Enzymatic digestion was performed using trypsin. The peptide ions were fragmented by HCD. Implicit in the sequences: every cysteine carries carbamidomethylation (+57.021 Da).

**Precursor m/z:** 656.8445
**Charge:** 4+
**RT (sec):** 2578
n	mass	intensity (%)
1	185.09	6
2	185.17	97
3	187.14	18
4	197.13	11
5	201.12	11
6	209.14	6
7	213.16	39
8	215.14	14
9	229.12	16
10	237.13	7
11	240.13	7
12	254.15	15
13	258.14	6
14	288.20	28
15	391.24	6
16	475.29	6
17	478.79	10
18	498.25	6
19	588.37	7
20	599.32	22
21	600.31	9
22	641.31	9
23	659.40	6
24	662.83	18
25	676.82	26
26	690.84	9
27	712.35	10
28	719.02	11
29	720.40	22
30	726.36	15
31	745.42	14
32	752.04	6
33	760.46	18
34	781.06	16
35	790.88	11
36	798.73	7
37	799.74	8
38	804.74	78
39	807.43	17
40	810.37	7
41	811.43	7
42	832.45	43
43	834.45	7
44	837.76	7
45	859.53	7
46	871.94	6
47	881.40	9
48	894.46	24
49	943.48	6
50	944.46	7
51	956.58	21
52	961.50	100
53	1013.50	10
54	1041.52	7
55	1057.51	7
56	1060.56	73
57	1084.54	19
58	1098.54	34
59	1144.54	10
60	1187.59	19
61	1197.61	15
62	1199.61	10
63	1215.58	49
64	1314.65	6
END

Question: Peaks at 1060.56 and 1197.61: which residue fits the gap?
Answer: It works out to 137.05, which fits histidine (H) (residue mass 137.06).

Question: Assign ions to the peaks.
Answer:
185.09: internal PS
185.17: a2+
201.12: internal SI
209.14: internal HV-CO
213.16: b2+
229.12: internal VE
237.13: internal HV
240.13: internal VAS-H2O
258.14: internal VAS
288.20: y2+
599.32: y10++
719.02: y19+++
745.42: y6+
752.04: y20+++
781.06: y21+++
804.74: y22+++
832.45: y7+
837.76: y23+++
943.48: y8-H2O+
944.46: y8-NH3+
961.50: y8+
1013.50: y18++
1060.56: y9+
1197.61: y10+

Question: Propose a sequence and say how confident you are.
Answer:
  LVASVEQRPSASAMHVESSIQELR [99%]

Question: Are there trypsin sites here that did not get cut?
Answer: No missed cleavages.

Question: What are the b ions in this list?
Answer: b2.

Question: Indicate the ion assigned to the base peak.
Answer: The annotation at m/z 961.50 is y8+, which stands for the last 8 residues (ESSIQELR), charge 1+.